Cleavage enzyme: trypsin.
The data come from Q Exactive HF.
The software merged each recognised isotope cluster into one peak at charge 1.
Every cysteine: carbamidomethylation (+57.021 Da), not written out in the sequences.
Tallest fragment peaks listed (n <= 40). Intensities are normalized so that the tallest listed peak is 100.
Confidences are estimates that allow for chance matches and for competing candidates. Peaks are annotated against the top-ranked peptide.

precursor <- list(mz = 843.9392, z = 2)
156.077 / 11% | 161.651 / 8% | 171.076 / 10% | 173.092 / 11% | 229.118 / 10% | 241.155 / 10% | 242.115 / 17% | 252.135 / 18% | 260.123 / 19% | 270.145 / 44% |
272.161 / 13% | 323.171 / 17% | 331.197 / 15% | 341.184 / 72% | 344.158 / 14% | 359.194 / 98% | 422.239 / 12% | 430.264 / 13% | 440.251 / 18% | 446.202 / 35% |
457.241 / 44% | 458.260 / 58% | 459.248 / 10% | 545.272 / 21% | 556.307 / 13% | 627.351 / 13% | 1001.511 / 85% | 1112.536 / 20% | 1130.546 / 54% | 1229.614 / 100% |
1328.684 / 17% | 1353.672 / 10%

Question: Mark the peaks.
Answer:
- 1229.614: y11
- 359.194: b4
- 1001.511: y9
- 341.184: b4-H2O
- 458.260: b5
- 1130.546: y10
- 270.145: b3-H2O
- 457.241: y4
- 446.202: PYNA internal
- 545.272: PYNAV internal
- 1112.536: y10-H2O
- 260.123: STA internal
- 440.251: b5-H2O
- 242.115: STA-H2O internal
- 1328.684: y12
- 331.197: a4
- 344.158: y3
- 272.161: TAV internal
- 430.264: a5
- 627.351: y6
- 556.307: y5
- 173.092: TA internal
- 156.077: y1
- 229.118: VE internal

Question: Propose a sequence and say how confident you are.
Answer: VSTAVVEPYNAVLSTH [very strong, 99%]

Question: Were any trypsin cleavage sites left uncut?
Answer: Count: 0.